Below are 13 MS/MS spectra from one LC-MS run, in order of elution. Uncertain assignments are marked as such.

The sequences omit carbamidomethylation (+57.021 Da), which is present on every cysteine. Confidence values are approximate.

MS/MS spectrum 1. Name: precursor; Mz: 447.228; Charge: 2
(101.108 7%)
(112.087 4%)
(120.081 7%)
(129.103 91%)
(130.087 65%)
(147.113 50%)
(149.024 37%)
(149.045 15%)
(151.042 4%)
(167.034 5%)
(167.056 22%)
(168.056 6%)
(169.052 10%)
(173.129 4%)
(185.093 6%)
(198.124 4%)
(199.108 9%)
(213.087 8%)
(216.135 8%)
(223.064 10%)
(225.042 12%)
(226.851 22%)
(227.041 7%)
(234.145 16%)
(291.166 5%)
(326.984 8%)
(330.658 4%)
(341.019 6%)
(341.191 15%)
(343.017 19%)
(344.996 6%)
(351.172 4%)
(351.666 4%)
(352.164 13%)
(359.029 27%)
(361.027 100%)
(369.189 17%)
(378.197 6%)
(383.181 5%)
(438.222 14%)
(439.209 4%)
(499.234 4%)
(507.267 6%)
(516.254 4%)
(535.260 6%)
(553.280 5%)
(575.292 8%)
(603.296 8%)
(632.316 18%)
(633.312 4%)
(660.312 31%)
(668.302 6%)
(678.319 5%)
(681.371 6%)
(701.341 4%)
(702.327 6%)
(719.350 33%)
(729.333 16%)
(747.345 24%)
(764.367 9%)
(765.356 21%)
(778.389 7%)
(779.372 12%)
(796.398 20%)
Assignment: PDRFSGSK
Confidence: 0.99
Fragment assignments: y1 147.113 | y2 234.145 | y3 291.166 | y4 378.197 | y6 681.371 | y6++ 341.191 | y7 796.398 | b2 213.087 | b3 369.189 | b4 516.254 | b5 603.296 | b6 660.312 | b6++ 330.658 | b7 747.345 | y1-H2O 129.103 | y1-NH3 130.087 | y2-H2O 216.135 | y7-H2O 778.389 | y7-NH3 779.372 | b3-NH3 352.164 | b4-NH3 499.234 | b7-H2O 729.333 | a2 185.093 | a5 575.292 | a6 632.316 | a7 719.350 | precursor-H2O++ 438.222 | immonium K 101.108 | immonium R-NH3 112.087 | immonium F 120.081

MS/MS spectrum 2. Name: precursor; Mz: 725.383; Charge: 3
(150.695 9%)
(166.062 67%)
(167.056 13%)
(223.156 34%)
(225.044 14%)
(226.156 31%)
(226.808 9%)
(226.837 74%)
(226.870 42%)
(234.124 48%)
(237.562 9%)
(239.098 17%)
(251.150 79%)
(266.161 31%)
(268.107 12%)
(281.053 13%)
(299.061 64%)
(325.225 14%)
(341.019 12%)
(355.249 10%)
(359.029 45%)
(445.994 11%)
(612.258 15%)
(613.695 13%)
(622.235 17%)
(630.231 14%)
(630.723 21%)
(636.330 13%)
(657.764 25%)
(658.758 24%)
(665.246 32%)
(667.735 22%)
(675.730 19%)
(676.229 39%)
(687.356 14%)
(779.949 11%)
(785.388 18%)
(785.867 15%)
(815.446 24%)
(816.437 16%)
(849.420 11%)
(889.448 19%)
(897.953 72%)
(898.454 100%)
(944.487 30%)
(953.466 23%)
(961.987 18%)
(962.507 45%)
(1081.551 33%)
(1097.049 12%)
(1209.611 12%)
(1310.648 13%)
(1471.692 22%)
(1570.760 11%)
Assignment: IHKPKVCTQHEYFTTRK as its M+1 isotope
Confidence: 0.99
Fragment assignments: y6 815.446 | y7 944.487 | y8 1081.551 | y9 1209.611 | y10 1310.648 | y12++ 785.388 | y13++ 849.420 | y14++ 897.953 | y15++ 961.987 | y16+++ 687.356 | b2 251.150 | y14-NH3++ 889.448 | a2 223.156 | int PKV 325.225 | y14++ 13C 898.454

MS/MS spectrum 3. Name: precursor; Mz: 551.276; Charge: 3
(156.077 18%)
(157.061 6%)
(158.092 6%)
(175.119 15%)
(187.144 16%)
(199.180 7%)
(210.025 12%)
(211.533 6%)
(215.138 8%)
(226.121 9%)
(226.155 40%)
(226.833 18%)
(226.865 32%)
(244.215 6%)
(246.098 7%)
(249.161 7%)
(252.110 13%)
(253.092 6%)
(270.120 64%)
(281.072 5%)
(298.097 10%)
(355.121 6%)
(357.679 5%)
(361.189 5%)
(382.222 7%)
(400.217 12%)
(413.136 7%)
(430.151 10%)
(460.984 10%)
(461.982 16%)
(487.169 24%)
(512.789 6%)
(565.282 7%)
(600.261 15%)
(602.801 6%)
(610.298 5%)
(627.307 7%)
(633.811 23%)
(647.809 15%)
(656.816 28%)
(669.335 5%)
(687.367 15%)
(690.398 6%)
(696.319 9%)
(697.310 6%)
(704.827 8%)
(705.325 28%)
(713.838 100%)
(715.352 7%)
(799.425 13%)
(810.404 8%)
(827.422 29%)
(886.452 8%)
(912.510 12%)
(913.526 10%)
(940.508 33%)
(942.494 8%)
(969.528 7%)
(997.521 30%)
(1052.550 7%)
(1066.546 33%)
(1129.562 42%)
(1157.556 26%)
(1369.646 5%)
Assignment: PKPQRMNSLLGCHN
Confidence: 0.90
Fragment assignments: y2 270.120 | y3 430.151 | y4 487.169 | y5 600.261 | y12++ 713.838 | b2 226.155 | y2-H2O 252.110 | y2-NH3 253.092 | y6-NH3 696.319 | y12-H2O++ 704.827 | y12-NH3++ 705.325 | int GCH 355.121 | int PQR 382.222 | int PQRMN 627.307

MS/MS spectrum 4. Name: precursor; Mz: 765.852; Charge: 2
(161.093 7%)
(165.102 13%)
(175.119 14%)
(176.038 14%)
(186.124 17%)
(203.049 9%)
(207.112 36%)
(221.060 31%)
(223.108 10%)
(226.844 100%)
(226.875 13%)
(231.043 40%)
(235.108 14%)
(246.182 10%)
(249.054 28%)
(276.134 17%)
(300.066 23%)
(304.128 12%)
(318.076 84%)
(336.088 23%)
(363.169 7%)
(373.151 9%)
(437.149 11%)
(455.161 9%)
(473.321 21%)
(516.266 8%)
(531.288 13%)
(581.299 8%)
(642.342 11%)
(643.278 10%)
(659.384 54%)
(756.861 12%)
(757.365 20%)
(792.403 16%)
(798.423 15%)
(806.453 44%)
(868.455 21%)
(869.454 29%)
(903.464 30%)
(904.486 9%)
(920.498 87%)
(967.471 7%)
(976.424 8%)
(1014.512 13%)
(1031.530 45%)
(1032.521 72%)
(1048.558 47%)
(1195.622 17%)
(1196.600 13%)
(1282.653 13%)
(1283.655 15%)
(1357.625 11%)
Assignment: unassigned

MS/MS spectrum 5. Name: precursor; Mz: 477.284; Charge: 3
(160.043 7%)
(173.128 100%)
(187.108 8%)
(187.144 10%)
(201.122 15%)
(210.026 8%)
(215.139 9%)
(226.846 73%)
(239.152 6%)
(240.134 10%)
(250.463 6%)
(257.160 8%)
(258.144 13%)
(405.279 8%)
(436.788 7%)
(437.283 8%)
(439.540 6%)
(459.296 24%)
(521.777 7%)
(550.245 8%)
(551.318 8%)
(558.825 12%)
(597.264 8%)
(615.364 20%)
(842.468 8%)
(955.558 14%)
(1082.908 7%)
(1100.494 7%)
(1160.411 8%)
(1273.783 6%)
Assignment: SILEN[Deamidated]LRSKIQK
Confidence: 0.75
Fragment assignments: y7++ 436.788 | y9++ 558.825 | y10++ 615.364 | b2 201.122 | y2-H2O 257.160 | y2-NH3 258.144 | a2 173.128

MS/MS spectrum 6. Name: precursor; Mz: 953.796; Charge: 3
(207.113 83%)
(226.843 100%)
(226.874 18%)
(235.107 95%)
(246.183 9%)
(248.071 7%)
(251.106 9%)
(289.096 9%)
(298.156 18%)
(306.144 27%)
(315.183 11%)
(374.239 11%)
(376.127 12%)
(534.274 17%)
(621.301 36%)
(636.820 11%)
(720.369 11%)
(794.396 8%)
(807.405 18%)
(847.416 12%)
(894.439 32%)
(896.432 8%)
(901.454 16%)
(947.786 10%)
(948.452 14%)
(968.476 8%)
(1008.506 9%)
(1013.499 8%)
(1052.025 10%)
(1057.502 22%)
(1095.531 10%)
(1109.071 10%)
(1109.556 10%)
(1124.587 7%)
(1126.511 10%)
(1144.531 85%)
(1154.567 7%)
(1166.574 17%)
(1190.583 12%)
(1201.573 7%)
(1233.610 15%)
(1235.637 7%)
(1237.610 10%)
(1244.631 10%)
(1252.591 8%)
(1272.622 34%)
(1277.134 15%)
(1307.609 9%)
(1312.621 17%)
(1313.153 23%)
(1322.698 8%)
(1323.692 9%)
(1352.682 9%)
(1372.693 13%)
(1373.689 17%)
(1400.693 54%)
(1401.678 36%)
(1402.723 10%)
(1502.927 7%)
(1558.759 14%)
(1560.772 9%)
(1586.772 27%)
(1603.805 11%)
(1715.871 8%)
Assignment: YAASSYLTRTSAQWKSYSSVSCQVK as its M+1 isotope
Confidence: 0.99
Fragment assignments: y2 246.183 | y3 374.239 | y4 534.274 | y5 621.301 | y6 720.369 | y7 807.405 | y8 894.439 | y9 1057.502 | y10 1144.531 | y18++ 1052.025 | y21++ 1233.610 | y22++ 1277.134 | y23++ 1312.621 | b2 235.107 | b3 306.144 | b9 1013.499 | b11 1201.573 | b12 1272.622 | b12++ 636.820 | b13 1400.693 | b14 1586.772 | b16++ 901.454 | y10-H2O 1126.511 | b21-NH3++ 1154.567 | a2 207.113 | a12 1244.631 | a13 1372.693 | a14 1558.759 | precursor-NH3+++ 947.786 | int SC 248.071 | int SY 251.106 | int CQ 289.096 | int WK 315.183 | int SCQ 376.127 | a13 13C 1373.689

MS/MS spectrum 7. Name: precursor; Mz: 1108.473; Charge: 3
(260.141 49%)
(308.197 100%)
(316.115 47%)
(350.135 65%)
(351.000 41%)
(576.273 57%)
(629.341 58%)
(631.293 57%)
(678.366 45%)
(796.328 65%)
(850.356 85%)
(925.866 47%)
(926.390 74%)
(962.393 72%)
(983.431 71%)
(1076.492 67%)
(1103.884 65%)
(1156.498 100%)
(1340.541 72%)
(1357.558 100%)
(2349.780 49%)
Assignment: SDFASKCCSINSPPLYCDSEIDAEMKNSP as its M+1 isotope
Confidence: 0.60
Fragment assignments: y5 576.273 | y17++ 983.431 | b3 350.135 | b7 796.328 | b10 1156.498 | b12 1357.558 | y16-NH3++ 926.390 | b12-NH3 1340.541 | int MK 260.141 | int PPL 308.197 | int DAE 316.115 | int PPLYC 631.293

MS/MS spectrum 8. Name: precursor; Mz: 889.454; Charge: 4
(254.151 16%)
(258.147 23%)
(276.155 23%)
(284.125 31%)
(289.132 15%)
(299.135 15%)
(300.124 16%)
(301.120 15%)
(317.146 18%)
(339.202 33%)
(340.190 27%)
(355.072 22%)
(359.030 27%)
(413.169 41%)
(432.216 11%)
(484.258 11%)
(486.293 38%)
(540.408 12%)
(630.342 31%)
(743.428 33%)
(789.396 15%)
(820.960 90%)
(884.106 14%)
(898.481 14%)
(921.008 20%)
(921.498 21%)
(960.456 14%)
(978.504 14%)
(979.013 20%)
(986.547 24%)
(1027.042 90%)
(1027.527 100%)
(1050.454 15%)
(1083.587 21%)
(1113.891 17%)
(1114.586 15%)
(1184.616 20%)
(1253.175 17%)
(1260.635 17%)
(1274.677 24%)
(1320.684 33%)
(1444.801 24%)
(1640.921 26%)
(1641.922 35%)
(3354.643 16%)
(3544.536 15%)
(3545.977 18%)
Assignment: SQTESAASKCPLQLPDAEPVGICKGSVIGSPLEK as its M+1 isotope
Confidence: 0.85
Fragment assignments: y2 276.155 | y4 486.293 | y6 630.342 | y7 743.428 | y10 986.547 | y12 1274.677 | y14 1444.801 | y16 1640.921 | y16++ 820.960 | y18++ 921.008 | y19++ 978.504 | y20++ 1027.042 | y21++ 1083.587 | b3 317.146 | b10 1050.454 | y2-H2O 258.147 | b3-H2O 299.135 | b3-NH3 300.124 | int PVG 254.151 | int PDA 284.125 | int KC 289.132 | int PLQ 339.202 | int PLE 340.190 | int PDAE 413.169 | y19++ 13C 979.013 | y16 13C 1641.922

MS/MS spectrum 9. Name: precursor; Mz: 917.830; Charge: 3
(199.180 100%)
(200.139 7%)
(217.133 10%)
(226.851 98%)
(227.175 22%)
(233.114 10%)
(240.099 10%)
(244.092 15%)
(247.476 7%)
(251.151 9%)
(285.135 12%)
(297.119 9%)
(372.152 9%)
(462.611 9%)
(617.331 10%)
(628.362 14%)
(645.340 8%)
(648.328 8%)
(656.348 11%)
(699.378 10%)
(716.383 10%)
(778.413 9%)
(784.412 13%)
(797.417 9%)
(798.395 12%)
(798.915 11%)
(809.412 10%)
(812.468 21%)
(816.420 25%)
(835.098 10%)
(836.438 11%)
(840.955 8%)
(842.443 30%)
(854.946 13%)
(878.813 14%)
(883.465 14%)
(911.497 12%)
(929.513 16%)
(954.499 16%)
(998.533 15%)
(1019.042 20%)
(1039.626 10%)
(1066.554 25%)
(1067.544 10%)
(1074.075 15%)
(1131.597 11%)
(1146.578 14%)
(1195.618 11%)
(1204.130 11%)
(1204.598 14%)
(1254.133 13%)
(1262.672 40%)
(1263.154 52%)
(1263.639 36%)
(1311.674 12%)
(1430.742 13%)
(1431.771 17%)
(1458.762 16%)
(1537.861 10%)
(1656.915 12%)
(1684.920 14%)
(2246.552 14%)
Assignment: IIPFNRIAIGEGQQFHLGAAKQAGDV as its M+1 isotope
Confidence: 0.90
Fragment assignments: y2 233.114 | y6 617.331 | y9 816.420 | y10 929.513 | y11 1066.554 | y24++ 1262.672 | b2 227.175 | b14 1537.861 | b15 1684.920 | b16++ 911.497 | y9-H2O 798.395 | y12-H2O 1195.618 | y22-H2O++ 1131.597 | y24-NH3++ 1254.133 | a2 199.180 | int GEG 244.092 | int GEGQ 372.152 | int PFNRI 628.362

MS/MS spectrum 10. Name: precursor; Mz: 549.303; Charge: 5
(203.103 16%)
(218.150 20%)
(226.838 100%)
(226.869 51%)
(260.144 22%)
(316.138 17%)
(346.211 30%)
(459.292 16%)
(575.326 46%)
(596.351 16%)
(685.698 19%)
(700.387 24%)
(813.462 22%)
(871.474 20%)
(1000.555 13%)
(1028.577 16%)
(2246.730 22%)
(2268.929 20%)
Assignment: TTMKIIPFNRIAIGEGQQFHLGAAK as its M+1 isotope
Confidence: 0.60
Close rivals: TTMKIIPFN[Deamidated]RIAIGEGQQFHLGAAK (confidence 0.20); TTMKIIPFNRIAIGEGQ[Deamidated]QFHLGAAK (confidence 0.05)
Fragment assignments for the first candidate: y2 218.150 | y4 346.211 | y5 459.292 | y6 596.351 | y8 871.474 | b2 203.103 | b5 575.326 | b3-H2O 316.138 | b9-H2O 1028.577 | int MK 260.144

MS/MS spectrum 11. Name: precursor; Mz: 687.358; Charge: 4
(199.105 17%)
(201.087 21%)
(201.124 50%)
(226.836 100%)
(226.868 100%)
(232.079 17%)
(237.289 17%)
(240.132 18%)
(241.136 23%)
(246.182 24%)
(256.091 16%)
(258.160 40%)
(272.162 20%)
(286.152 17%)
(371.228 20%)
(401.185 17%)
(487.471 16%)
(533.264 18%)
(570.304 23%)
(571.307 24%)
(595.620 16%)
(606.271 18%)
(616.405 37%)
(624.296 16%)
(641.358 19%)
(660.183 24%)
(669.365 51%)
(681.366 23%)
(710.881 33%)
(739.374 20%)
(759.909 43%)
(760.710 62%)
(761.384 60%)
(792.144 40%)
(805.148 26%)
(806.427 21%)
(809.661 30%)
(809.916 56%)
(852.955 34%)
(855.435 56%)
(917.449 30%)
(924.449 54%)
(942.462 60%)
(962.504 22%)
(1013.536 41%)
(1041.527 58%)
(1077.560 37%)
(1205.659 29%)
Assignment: GQREVVADSVWVDVKDSCVGTLVVK as its M+1 isotope
Confidence: 0.90
Fragment assignments: y2 246.182 | y6 616.405 | y10 1077.560 | y11 1205.659 | y14++ 759.909 | y15++ 852.955 | b5 570.304 | b6 669.365 | b8 855.435 | b9 942.462 | b10 1041.527 | b9-H2O 924.449 | a10 1013.536 | int GTL 272.162 | int VGTL 371.228 | int WVD 401.185 | b5 13C 571.307

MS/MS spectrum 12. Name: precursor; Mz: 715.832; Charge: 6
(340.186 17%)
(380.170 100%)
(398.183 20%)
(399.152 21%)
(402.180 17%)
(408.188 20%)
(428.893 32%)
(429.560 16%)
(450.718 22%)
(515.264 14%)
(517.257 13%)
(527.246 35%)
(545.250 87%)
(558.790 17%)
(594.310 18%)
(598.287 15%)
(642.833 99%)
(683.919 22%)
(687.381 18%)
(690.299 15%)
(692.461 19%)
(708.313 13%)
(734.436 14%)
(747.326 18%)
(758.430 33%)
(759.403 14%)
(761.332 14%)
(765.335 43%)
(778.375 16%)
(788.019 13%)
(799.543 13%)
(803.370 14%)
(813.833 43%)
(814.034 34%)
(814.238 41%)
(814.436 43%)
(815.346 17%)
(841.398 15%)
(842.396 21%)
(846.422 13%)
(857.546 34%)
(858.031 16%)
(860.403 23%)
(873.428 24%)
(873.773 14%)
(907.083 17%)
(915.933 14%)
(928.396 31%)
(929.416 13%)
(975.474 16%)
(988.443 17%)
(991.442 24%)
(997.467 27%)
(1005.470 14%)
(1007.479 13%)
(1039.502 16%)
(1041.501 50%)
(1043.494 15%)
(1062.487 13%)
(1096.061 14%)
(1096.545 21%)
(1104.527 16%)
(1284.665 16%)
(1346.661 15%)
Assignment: HPYFYGPELLFHAEEYKADFTECCPADDKAGCLIPK as its M+1 isotope
Confidence: 0.90
Fragment assignments: y6 687.381 | y7 758.430 | y10++ 558.790 | y11++ 594.310 | y12 1284.665 | y12++ 642.833 | y12+++ 428.893 | y27+++ 1062.487 | b3 398.183 | b4 545.250 | b5 708.313 | b6 765.335 | b8 991.442 | b9 1104.527 | b15++ 915.933 | b16++ 997.467 | b3-H2O 380.170 | b4-H2O 527.246 | b5-H2O 690.299 | b6-H2O 747.326 | b11-H2O 1346.661 | b14-H2O++ 842.396 | b16-H2O++ 988.443 | a4 517.257 | int PEL 340.186 | int PADD 399.152 | int AGCL 402.180 | int PADDKA 598.287

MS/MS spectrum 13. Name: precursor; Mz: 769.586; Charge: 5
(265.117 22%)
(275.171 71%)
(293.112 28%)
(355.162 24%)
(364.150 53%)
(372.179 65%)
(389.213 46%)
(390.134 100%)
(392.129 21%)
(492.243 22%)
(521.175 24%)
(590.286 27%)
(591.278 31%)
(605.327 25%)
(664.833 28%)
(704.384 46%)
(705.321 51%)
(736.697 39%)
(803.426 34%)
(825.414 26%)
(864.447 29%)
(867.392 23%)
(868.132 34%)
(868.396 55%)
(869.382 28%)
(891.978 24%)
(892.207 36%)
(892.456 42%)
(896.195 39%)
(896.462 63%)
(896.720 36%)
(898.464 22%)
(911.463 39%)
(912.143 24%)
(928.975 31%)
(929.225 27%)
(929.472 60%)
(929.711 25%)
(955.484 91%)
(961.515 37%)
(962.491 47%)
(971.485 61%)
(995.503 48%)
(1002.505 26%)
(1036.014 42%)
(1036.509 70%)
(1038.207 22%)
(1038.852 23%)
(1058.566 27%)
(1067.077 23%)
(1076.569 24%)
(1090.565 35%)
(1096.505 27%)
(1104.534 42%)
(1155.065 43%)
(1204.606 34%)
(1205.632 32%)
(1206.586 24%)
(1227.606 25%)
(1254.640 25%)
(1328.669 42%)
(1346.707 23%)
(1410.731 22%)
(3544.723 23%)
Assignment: MMEEIVKYEALVVTHESTIRFLQDIYNSN[Deamidated]NQK
Confidence: 0.50
Close rivals: MMEEIVKYEALVVTHESTIRFLQDIYNSNN[Deamidated]QK (confidence 0.20); MMEEIVKYEALVVTHESTIRFLQDIYN[Deamidated]SNNQK (confidence 0.15)
Fragment assignments for the first candidate: y2 275.171 | y3 389.213 | y5 591.278 | y6 705.321 | y7 868.396 | y9 1096.505 | y16++ 971.485 | y17++ 1036.014 | y18++ 1104.534 | y18+++ 736.697 | y19++ 1155.065 | y20++ 1204.606 | y24++ 1410.731 | b3 392.129 | b4 521.175 | b17++ 995.503 | y16-H2O++ 962.491 | int YEA 364.150 | int EEI 372.179 | int MEE 390.134 | y17++ 13C 1036.509

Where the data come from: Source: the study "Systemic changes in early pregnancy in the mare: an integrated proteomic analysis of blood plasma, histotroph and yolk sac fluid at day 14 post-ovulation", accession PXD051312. The sample originates from Equus caballus. Sample details: health: non-pregnant; time: day 14 post-ovulation. Digestion of the proteins employed trypsin. The spectra were recorded with HCD fragmentation.